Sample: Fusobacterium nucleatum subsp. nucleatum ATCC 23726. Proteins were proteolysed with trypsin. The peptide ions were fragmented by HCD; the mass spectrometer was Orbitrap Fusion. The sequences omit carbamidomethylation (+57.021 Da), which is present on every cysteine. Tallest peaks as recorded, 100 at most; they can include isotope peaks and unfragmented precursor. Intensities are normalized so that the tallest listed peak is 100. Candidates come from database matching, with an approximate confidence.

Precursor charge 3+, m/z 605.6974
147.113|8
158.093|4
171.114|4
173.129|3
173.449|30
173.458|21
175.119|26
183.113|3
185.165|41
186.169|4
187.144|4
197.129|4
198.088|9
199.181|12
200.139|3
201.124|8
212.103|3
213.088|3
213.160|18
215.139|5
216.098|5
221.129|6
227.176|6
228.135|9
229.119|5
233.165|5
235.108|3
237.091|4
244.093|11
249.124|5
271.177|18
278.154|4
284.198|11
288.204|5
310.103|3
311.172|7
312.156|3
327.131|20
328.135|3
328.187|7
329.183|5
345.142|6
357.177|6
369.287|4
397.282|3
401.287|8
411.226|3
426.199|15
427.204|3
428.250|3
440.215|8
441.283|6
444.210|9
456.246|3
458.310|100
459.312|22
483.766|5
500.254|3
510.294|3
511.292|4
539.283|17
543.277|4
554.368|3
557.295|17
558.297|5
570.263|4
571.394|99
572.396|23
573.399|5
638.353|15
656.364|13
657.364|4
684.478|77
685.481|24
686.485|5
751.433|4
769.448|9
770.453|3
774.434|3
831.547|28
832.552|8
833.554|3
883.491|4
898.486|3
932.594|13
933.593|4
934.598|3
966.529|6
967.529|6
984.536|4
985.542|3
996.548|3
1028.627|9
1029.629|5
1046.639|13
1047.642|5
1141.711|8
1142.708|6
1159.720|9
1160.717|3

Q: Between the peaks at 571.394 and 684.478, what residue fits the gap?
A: Gap 113.084: leucine or isoleucine (L/I), residue mass 113.084.

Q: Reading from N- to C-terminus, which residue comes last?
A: It is arginine (R).

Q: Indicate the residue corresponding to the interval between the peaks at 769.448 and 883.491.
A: They sit 114.043 apart, and that matches asparagine (N) (residue mass 114.043).

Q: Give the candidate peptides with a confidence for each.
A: VLDQTVINTFLIGILR (confidence 99%)

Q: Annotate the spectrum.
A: y(1) 175.119 | y(2) 288.204 | y(3) 401.287 | y(4) 458.310 | y(5) 571.394 | y(6) 684.478 | y(7) 831.547 | y(8) 932.594 | y(9) 1046.639 | y(10) 1159.720 | b(2) 213.160 | b(3) 328.187 | b(4) 456.246 | b(5) 557.295 | b(6) 656.364 | b(7) 769.448 | b(8) 883.491 | b(9) 984.536 | y(1)-NH3 158.093 | y(2)-NH3 271.177 | y(4)-NH3 441.283 | y(5)-NH3 554.368 | y(9)-H2O 1028.627 | y(10)-H2O 1141.711 | b(5)-H2O 539.283 | b(6)-H2O 638.353 | b(7)-H2O 751.433 | b(9)-H2O 966.529 | a(2) 185.165 | a(4) 428.250 | int(IG) 171.114 | int(TV-CO) 173.129 | int(TV-H2O) 183.113 | int(NT-H2O) 198.088 | int(LI-CO) 199.181 | int(IN-CO) 200.139 | int(TV) 201.124 | int(NT) 216.098 | int(TF-CO) 221.129 | int(LI) 227.176 | int(IN) 228.135 | int(LD) 229.119 | int(DQ) 244.093 | int(TF) 249.124 | int(LIG) 284.198 | int(QTV-H2O) 311.172 | int(DQT-H2O) 327.131 | int(QTV) 329.183 | int(DQT) 345.142 | int(LDQ) 357.177 | int(LIGI) 397.282 | int(DQTV) 444.210 | a(2) M+1 186.169 | int(DQT-H2O) M+1 328.135 | y(4) M+1 459.312 | b(5) M+1 558.297 | y(5) M+1 572.396 | y(5) M+2 573.399 | b(6) M+1 657.364 | y(6) M+1 685.481 | y(6) M+2 686.485 | b(7) M+1 770.453 | y(7) M+1 832.552 | y(7) M+2 833.554 | y(8) M+1 933.593 | y(8) M+2 934.598 | b(9)-H2O M+1 967.529 | b(9) M+1 985.542 | y(9)-H2O M+1 1029.629 | y(9) M+1 1047.642 | y(10)-H2O M+1 1142.708 | y(10) M+1 1160.717

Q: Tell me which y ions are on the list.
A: y1, y2, y3, y4, y5, y6, y7, y8, y9 and y10.

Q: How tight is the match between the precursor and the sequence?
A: Using the theoretical m/z of 605.6961, one obtains an error of +2.1 ppm.

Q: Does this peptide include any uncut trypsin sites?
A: None.